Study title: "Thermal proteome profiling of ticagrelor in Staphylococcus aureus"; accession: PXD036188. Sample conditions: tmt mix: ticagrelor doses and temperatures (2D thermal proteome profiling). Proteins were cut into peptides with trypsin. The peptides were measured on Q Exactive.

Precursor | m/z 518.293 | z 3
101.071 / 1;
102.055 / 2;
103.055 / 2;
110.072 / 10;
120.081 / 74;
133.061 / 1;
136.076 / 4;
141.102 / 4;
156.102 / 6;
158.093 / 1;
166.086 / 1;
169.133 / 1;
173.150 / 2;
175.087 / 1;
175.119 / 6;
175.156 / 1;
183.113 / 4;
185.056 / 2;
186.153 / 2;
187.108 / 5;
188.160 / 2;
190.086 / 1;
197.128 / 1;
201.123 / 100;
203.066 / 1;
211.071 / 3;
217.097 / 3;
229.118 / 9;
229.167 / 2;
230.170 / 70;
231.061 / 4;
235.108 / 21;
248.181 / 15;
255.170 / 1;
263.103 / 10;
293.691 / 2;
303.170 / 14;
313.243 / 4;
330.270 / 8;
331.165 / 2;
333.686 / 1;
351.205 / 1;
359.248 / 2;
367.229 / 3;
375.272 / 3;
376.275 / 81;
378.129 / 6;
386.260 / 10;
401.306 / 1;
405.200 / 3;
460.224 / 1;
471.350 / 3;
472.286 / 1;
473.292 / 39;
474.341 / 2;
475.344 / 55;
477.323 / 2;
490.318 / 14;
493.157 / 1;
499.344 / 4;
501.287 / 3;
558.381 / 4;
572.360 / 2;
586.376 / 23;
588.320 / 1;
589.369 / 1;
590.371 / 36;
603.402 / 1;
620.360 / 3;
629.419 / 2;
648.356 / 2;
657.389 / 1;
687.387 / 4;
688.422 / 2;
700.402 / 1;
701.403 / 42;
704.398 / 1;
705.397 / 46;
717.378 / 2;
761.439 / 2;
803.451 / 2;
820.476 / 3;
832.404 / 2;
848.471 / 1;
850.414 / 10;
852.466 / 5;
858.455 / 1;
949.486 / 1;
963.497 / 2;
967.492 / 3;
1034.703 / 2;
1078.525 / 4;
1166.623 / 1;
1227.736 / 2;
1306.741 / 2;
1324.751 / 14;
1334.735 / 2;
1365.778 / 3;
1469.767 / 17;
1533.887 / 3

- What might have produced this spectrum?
  DIK[TMT6plex]DFDDVK[TMT6plex] - 99%

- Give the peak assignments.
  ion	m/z
a(2)	201.123
y(1)	376.275
imm. F	120.081
cleaved tag	230.170
y(2)	475.344
y(4)	705.397
b(4)	701.403
internal K[TMT6plex]D	473.292
y(3)	590.371
b(3)	586.376
internal DF-CO	235.108
y(7)	1324.751
internal DF	263.103
b(2)	229.118
internal DFD	378.129
y(5)	852.466
y(4)-H2O	687.387
internal DD	231.061
a(3)	558.381
b(7)	1078.525
a(5)	820.476
internal K[TMT6plex]DF	620.360
y(6)	967.492
internal IK[TMT6plex]	471.350
y(1)-NH3	359.248
b(6)	963.497
y(7)-H2O	1306.741
b(3)(2+)	293.691
y(3)-H2O	572.360
b(4)(2+)	351.205
internal DFDD	493.157
b(5)	848.471
internal DD-CO	203.066
y(6)-H2O	949.486

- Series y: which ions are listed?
  y1, y2, y3, y4, y5, y6 and y7.